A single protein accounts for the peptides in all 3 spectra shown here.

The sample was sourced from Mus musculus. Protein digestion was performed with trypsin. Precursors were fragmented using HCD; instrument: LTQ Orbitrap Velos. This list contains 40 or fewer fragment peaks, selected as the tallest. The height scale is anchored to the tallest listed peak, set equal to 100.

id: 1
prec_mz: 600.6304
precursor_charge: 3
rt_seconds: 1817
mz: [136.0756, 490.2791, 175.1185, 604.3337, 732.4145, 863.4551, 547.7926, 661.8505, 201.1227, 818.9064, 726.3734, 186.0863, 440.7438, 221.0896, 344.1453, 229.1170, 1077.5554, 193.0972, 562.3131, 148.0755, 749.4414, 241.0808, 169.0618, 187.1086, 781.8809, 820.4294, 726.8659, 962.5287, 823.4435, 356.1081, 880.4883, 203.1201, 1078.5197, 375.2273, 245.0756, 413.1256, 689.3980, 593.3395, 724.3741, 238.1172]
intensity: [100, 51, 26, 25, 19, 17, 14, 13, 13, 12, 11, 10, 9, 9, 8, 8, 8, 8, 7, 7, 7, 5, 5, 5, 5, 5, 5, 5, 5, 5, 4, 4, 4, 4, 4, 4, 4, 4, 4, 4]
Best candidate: YGQEDIDVMGLTFRR
Certainty: confident
Peak annotations: 136.0756 Imm-Y, 175.1185 y1, 186.0863 int(GQ), 193.0972 a2, 201.1227 int(DI-28), 221.0896 b2, 229.1170 int(DI), 245.0756 int(ED), 344.1453 int(DID), 375.2273 y6^2, 440.7438 y7^2, 490.2791 y8^2, 547.7926 y9^2, 562.3131 y4-17, 604.3337 y10^2, 661.8505 y11^2, 726.3734 y12^2, 732.4145 y6-17, 749.4414 y6, 781.8809 y13-17^2, 818.9064 y14^2, 863.4551 y7-17, 880.4883 y7, 962.5287 y8-17, 1077.5554 y9-17

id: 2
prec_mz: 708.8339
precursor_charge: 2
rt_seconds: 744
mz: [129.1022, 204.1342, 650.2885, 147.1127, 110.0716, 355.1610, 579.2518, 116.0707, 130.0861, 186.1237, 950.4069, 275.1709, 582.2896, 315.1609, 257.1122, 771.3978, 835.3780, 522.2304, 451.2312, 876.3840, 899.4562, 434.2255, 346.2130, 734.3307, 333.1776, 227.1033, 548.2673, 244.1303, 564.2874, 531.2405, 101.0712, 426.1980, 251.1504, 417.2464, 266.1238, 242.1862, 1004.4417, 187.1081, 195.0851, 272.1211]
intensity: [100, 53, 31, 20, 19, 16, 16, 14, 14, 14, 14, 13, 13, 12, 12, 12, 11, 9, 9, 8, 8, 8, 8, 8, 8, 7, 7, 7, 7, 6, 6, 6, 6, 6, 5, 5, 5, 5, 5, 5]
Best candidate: (-17.03)-QNLKDTGENTEGK
Certainty: confident
Peak annotations: 101.0712 Imm-Q, 129.1022 y1-18, 130.0861 y1-17, 147.1127 y1, 186.1237 y2-18, 187.1081 y2-17, 204.1342 y2, 333.1776 y3, 426.1980 b8-18^2, 434.2255 y4, 531.2405 y5-17, 548.2673 y5, 582.2896 b5, 734.3307 y7, 835.3780 y8, 950.4069 y9

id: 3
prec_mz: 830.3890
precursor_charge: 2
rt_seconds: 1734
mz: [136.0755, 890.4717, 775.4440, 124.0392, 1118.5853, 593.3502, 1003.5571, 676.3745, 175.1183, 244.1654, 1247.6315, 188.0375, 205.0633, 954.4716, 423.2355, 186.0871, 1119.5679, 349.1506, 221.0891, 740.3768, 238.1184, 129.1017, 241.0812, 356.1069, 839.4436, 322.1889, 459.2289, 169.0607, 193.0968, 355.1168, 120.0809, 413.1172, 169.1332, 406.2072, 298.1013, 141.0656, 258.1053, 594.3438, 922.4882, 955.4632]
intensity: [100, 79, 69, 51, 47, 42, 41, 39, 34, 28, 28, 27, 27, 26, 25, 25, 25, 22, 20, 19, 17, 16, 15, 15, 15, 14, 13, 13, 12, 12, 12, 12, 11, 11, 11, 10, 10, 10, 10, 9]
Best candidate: YGQEDIDVM(+15.99)GLTFR
Certainty: confident
Peak annotations: 120.0809 Imm-F, 136.0755 Imm-Y, 175.1183 y1, 193.0968 a2, 221.0891 b2, 322.1889 y2, 349.1506 b3, 406.2072 y3-17, 423.2355 y3, 676.3745 y6-64, 740.3768 y6, 775.4440 y7-64, 839.4436 y7, 890.4717 y8-64, 954.4716 y8, 1003.5571 y9-64, 1118.5853 y10-64, 1247.6315 y11-64

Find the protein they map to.
S-arrestin (Sag, P20443).

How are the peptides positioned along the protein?
YGQEDIDVMGLTFR (68-81), YGQEDIDVMGLTFRR (68-82), QNLKDTGENTEGK (382-394).

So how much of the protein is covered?
The coverage comes to 28 of 403 residues, or 7%.